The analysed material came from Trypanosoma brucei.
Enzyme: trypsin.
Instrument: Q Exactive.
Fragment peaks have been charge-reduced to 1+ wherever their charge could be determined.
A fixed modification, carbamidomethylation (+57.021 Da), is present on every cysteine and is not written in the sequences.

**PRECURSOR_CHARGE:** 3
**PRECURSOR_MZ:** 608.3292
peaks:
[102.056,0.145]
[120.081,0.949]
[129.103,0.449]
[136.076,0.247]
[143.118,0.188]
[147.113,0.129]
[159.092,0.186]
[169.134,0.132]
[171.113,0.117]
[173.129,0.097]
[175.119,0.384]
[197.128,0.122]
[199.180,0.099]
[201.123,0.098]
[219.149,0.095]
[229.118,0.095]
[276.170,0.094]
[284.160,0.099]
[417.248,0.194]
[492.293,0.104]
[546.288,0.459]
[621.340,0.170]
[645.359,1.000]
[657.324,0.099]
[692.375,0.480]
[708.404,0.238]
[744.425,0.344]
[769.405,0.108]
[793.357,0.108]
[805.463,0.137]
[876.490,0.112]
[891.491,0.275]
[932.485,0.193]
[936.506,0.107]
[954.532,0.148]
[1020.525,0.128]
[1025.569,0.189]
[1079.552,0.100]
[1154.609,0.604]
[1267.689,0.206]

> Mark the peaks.
y1+ 175.119, y3+ 417.248, y4+ 546.288, y5+ 645.359, y6+ 744.425, y7+ 891.491, y8+ 1020.525, b2+ 276.170, b8+ 932.485, b9+ 1079.552, internal PV-CO 169.134, internal PV 197.128, internal VE-CO 201.123, internal VE 229.118, internal PVS 284.160, internal PVSPFE 657.324, Imm-E 102.056, Imm-F 120.081

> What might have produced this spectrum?
* FKPVSPFEFVVELER (99%)

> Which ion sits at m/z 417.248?
m/z 417.248 is identified as y3+, representing the last 3 residues (LER), charge 1+.

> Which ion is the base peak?
The annotation at m/z 645.359 is y5+, which stands for the last 5 residues (VELER), charge 1+.

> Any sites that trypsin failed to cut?
No site was missed.

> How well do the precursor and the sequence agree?
The theoretical m/z is 608.3295, which gives an error of -0.4 ppm.